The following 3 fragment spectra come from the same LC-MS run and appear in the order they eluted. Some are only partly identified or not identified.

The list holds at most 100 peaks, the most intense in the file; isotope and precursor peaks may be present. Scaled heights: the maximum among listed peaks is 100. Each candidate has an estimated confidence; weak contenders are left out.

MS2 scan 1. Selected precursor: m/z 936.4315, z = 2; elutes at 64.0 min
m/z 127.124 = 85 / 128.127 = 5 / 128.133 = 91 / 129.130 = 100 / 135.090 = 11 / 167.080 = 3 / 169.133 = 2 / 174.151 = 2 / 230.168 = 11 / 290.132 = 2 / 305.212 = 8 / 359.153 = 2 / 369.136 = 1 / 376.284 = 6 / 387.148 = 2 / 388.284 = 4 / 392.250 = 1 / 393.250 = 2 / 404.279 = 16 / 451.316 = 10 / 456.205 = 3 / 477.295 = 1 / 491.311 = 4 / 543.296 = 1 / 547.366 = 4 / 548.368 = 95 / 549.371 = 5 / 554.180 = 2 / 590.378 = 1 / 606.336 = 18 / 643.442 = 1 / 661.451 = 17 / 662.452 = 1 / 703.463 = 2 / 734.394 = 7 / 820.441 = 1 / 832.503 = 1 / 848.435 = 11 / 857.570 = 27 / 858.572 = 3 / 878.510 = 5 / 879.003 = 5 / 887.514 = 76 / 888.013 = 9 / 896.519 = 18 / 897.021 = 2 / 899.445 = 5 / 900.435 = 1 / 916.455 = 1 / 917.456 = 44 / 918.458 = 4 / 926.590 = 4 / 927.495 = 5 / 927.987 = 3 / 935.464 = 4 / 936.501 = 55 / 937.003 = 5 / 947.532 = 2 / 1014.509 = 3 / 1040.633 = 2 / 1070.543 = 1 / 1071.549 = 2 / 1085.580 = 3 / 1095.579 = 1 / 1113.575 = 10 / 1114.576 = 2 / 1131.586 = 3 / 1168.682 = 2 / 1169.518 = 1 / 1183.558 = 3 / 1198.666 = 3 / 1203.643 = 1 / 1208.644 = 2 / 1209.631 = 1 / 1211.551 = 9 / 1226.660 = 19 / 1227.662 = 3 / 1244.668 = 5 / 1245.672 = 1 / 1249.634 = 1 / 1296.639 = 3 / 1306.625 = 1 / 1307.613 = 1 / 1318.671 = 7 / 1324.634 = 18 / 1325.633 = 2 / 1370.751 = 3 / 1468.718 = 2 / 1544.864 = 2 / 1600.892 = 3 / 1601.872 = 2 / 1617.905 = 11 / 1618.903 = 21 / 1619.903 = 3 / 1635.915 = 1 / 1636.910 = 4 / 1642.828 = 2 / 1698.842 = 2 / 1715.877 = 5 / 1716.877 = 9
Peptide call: (+304.21)-ATLLEDQQDPS(+79.97)PSS
Confidence: very likely
Alternative assignments: none
Error: -2.0 ppm; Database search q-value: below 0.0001; Protein match: Echinoderm microtubule-associated protein-like 4 (EML4, Q9HC35); Observed mass: 1870.848 Da
Ion assignments: 129.13 = tag reporter | 128.13 = tag reporter | 127.12 = tag reporter | 305.21 = whole tag | 1318.67 = b(9) | 128.13 = tag reporter | 456.21 = y(5)-H3PO4 | 947.53 = b(6) | 554.18 = y(5) | 703.46 = b(4) | 359.15 = y(4)-H3PO4 | 290.13 = y(3) | 1203.64 = b(8) | 477.30 = b(2) | 590.38 = b(3) | 832.50 = b(5)

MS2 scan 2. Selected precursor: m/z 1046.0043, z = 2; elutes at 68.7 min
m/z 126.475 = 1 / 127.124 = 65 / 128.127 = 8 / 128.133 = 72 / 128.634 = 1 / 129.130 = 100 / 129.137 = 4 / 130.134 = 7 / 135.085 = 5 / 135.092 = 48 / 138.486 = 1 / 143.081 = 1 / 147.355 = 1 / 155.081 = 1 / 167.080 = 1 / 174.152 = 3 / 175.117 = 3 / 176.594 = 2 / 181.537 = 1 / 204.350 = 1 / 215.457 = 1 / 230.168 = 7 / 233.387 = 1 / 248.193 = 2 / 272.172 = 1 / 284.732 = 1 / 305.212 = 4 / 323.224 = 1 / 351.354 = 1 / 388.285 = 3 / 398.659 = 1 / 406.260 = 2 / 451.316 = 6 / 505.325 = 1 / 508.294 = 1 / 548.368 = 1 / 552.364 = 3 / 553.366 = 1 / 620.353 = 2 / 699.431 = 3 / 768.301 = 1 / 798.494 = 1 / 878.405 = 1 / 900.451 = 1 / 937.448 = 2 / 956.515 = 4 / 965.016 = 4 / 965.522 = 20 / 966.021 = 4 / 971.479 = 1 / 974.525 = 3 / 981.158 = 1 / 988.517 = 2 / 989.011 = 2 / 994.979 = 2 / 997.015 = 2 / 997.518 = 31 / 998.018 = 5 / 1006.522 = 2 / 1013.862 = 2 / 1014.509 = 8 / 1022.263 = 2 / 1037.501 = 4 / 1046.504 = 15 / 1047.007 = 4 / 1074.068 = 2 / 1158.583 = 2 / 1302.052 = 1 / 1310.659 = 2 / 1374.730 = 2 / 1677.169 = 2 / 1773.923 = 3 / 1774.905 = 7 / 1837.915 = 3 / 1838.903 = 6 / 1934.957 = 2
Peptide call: (+304.21)-TVDM(+15.99)ES(+79.97)TEVFTK(+304.21)
Confidence: likely
Alternative assignments: (+304.21)-TVDM(+15.99)EST(+79.97)EVFTK(+304.21) - long shot
Same sequence; the site is what is uncertain.
Protein match: Alpha-S2-casein (CSN1S2, P02663); Observed mass: 2089.994 Da
Ion assignments for the first candidate: 129.13 = tag reporter | 128.13 = tag reporter | 127.12 = tag reporter | 128.13 = tag reporter | 130.13 = tag reporter | 451.32 = y(1) | 129.14 = tag reporter | 1037.50 = prec-NH3²⁺ | 305.21 = whole tag | 699.43 = y(3) | 552.36 = y(2) | 620.35 = b(3) | 406.26 = b(1) | 997.02 = prec-H3PO4²⁺ | 798.49 = y(4) | 553.37 = y(2)+i | 505.33 = b(2)

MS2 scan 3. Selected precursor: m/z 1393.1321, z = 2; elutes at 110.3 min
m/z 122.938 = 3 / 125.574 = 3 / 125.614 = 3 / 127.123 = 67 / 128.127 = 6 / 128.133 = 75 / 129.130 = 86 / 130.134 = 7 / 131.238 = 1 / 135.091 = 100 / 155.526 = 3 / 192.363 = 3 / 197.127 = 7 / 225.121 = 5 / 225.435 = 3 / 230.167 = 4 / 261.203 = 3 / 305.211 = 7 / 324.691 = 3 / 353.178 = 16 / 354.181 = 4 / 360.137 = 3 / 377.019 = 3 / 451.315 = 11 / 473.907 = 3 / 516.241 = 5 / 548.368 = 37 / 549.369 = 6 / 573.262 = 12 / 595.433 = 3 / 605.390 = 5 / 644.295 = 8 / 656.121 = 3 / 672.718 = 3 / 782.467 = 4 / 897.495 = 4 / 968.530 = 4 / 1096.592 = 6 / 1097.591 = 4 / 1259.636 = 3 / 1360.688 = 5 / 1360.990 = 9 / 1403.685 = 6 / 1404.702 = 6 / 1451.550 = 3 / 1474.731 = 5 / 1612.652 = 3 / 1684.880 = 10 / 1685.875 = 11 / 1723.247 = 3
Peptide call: (+42.01)-S(+79.97)LQYGAEETPLAGSYGAADSFPK(+304.21)
Confidence: near certain
Alternative assignments: none
Error: -12.9 ppm; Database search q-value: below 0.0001; Observed mass: 2784.250 Da
Ion assignments: 129.13 = tag reporter | 128.13 = tag reporter | 127.12 = tag reporter | 548.37 = y(2) | 353.18 = b(3)-H3PO4 | 573.26 = b(5)-H3PO4 | 1685.88 = y(14)+i | 451.32 = y(1) | 1684.88 = y(14) | 644.30 = b(6)-H3PO4 | 130.13 = tag reporter | 305.21 = whole tag | 549.37 = y(2)+i | 1403.69 = y(11) | 128.13 = tag reporter | 1096.59 = y(8) | 225.12 = b(2)-H3PO4 | 1474.73 = y(12) | 516.24 = b(4)-H3PO4 | 1097.59 = y(8)+i | 782.47 = y(4) | 968.53 = y(6) | 354.18 = b(3)-H3PO4+i | 897.50 = y(5) | 1259.64 = y(9) | 360.14 = int. EET

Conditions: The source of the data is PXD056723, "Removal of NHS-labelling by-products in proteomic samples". Species listed for the study: Homo sapiens and Bos taurus. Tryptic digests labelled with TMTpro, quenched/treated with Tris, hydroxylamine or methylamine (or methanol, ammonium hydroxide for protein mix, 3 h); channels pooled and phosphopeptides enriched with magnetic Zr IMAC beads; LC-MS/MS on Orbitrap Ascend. Conditions of this sample: strain: Expi293; material: cell line tryptic peptides; treatment: pooled quench conditions; extract: phosphopeptide enriched (Zr IMAC); pooled channels: Tris, hydroxylamine, methylamine quench. The digestion used trypsin. Spectra were acquired by HCD fragmentation; the instrument was Orbitrap Ascend.